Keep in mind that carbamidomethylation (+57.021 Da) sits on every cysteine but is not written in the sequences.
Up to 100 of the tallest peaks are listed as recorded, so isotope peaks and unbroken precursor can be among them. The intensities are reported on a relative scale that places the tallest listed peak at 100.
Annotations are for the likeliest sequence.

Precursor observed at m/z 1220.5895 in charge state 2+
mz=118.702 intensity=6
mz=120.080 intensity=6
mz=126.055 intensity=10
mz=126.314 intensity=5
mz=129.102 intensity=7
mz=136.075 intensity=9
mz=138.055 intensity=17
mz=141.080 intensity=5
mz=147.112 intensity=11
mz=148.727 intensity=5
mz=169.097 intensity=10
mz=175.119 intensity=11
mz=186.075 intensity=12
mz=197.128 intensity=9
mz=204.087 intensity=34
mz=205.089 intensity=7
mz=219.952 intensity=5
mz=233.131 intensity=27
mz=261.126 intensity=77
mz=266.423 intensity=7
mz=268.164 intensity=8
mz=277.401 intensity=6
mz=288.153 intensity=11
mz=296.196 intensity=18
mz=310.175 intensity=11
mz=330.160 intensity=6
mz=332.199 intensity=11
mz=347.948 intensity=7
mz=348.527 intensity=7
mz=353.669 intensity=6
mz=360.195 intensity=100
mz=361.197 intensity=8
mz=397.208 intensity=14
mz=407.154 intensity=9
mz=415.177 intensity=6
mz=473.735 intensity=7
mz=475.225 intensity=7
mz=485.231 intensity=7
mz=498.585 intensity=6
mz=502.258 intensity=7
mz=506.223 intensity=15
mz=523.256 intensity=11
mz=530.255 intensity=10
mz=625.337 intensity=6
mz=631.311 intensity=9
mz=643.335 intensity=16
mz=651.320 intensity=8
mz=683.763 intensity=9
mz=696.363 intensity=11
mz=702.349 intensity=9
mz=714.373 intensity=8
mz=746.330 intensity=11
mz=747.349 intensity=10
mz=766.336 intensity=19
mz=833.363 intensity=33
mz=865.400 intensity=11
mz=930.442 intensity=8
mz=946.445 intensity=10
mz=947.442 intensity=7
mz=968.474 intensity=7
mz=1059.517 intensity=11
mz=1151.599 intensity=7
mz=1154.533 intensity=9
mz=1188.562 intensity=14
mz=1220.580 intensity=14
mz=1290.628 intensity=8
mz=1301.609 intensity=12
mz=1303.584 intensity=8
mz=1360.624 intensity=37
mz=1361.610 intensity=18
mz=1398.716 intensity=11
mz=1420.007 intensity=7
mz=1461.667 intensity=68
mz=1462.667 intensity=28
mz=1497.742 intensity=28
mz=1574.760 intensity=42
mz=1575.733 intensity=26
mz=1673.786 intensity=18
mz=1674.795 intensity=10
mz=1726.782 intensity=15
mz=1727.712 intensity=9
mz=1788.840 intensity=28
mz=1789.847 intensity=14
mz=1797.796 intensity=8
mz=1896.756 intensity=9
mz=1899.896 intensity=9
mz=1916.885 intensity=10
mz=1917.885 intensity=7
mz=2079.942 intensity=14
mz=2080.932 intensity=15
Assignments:
147.11 → y1
310.18 → y2
397.21 → y3
631.31 → y5
746.33 → y6
833.36 → y7
946.45 → y8
1059.52 → y9
1188.56 → y10
1303.58 → y11
1360.62 → y12
1461.67 → y13
1574.76 → y14
1673.79 → y15
1788.84 → y16
1916.89 → y17
2079.94 → y18
261.13 → b2
360.20 → b3
523.26 → b4
651.32 → b5
766.34 → b6
865.40 → b7
129.10 → y1-H2O
1899.90 → y17-NH3
197.13 → b2-CH4SO
296.20 → b3-CH4SO
233.13 → a2
332.20 → a3
407.15 → int(YQD)
415.18 → int(GDEL)
506.22 → int(VYQD)
120.08 → Imm-F
136.08 → Imm-Y
361.20 → b3 13C
947.44 → y8 13C
1462.67 → y13 13C
1674.80 → y15 13C
1789.85 → y16 13C
1917.89 → y17 13C
2080.93 → y18 13C
Top candidate: M[+15.9949]LVYQDVITGDELLSDSFSYK isolated at M+1
Confidence: probable
Formula: C109H167N23O38S; Intensity explained: 61%; Backbone bonds with an ion: 18 of 20; Stretches of unproven order: M1-L2, S17-F18

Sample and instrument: The analysed material came from Marchantia polymorpha. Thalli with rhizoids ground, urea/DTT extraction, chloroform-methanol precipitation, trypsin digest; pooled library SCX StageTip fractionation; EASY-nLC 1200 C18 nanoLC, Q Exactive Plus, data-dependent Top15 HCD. Protease: trypsin. Note that the data were acquired on Q Exactive Plus with HCD fragmentation.